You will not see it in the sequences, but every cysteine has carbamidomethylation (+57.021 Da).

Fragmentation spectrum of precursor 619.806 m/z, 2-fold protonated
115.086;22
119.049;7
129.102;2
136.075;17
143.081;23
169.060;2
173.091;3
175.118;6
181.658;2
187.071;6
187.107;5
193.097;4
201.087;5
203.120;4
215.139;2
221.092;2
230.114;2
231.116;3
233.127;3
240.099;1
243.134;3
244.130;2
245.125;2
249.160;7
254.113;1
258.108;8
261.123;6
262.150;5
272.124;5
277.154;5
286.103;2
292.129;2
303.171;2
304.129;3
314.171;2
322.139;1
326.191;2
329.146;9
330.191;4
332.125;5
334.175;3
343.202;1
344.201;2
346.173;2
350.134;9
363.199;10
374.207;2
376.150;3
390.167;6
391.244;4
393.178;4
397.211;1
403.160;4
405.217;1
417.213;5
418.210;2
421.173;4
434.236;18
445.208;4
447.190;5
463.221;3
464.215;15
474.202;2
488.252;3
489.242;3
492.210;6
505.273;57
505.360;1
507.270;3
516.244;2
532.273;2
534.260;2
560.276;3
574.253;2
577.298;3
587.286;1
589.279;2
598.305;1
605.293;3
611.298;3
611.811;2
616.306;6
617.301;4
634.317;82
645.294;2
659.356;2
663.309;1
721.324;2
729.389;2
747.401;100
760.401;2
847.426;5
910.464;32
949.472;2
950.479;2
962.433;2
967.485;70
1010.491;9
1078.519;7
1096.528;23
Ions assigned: 175.118: y1+ +R, 262.150: y2+ +S, 363.199: y3+ +T, 434.236: y4+ +A, 505.273: y5+ +A, 634.317: y6+ +E, 747.401: y7+ +L, 374.207: y7++, 910.464: y8+ +Y, 967.485: y9+ +G, 1096.528: y10+ +E, 143.081: b2+ +AA, 272.124: b3+ +E, 329.146: b4+ +G, 492.210: b5+ +Y, 605.293: b6+ +L, 245.125: y2-NH3+, 346.173: y3-NH3+, 417.213: y4-NH3+, 488.252: y5-NH3+, 616.306: y6-H2O+, 729.389: y7-H2O+, 949.472: y9-H2O+, 1078.519: y10-H2O+, 254.113: b3-H2O+, 474.202: b5-H2O+, 587.286: b6-H2O+, 115.086: a2+, 244.130: a3+, 464.215: a5+, 577.298: a6+, 611.298: prec-NH3++, 169.060: internal-EG-H2O, 173.091: internal-AT, 187.071: internal-EG, 193.097: internal-GY-CO, 201.087: internal-AE, 215.139: internal-LE-CO, 221.092: internal-GY, 240.099: internal-AEG-H2O, 243.134: internal-LE, 249.160: internal-YL-CO, 258.108: internal-AEG, 277.154: internal-YL, 314.171: internal-LEA, 332.125: internal-EGY-H2O, 334.175: internal-GYL, 350.134: internal-EGY, 421.173: internal-AEGY, 463.221: internal-EGYL, 136.075: immonium Y, 950.479: y9-H2O+ M+1
Proposed peptides:
1. AAEGYLEAATSR	99%
Calculated mass: 1237.5939 Da
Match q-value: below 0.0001
Species: Mycobacterium tuberculosis
Residues whose order the peaks leave open: none

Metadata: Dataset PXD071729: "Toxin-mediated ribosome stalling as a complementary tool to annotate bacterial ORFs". Organism of origin: Mycobacterium tuberculosis H37Rv. Cleaved with trypsin. MS instrument: Orbitrap Eclipse.